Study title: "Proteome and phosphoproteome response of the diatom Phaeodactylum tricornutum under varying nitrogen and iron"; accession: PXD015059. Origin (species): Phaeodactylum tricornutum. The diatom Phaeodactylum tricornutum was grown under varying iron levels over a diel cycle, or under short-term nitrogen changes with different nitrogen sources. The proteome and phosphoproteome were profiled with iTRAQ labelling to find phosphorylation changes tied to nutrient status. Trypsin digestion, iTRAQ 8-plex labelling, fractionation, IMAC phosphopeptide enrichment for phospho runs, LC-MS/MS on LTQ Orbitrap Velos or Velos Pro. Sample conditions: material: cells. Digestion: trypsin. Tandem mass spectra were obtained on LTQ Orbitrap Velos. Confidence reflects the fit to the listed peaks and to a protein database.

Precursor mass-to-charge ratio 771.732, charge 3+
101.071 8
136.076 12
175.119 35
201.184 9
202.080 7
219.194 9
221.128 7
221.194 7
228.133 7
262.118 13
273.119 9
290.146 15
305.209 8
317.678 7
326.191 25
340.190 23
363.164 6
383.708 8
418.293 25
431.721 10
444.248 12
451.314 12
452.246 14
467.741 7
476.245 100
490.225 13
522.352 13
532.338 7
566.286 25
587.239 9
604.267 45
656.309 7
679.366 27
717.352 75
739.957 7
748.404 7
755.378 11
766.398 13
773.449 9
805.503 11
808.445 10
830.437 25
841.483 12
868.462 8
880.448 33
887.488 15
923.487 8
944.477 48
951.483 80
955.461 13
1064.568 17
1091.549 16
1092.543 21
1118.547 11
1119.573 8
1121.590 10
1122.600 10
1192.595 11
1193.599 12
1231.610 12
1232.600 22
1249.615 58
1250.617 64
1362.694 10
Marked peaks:
y1 175.12
y2 290.15
y4 490.23
y5 604.27
y6 717.35
y7 830.44
y8 944.48
y9 1091.55
y10 1192.60
y11 1249.62
y12 1362.69
b1 452.25
b2 566.29
b3 679.37
b4 766.40
b5 880.45
b6 951.48
b7 1064.57
b8 1121.59
y2-NH3 273.12
y5-NH3 587.24
y11-H2O 1231.61
y11-NH3 1232.60
b4-H2O 748.40
b6-CH4SO 887.49
a6 923.49
internal SN 202.08
internal NI 228.13
internal FN 262.12
internal TFN 363.16
y9 M+1 1092.54
b8 M+1 1122.60
y10 M+1 1193.60
y11 M+1 1250.62
Sequence: (itraq8)-M(ox)NISNAIGTFNILNAEDR (0.99)
PTMs: an iTRAQ 8-plex tag on the N-terminus and oxidation on M1
Formula: C91[13C]7H161N28[15N]O33S
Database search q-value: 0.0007
Source protein: NADH dehydrogenase [ubiquinone] 1 alpha subcomplex assembly factor 3 (PTTT1_LOCUS45237, A0A8J9SDD7)
Measured neutral mass: 2312.174 Da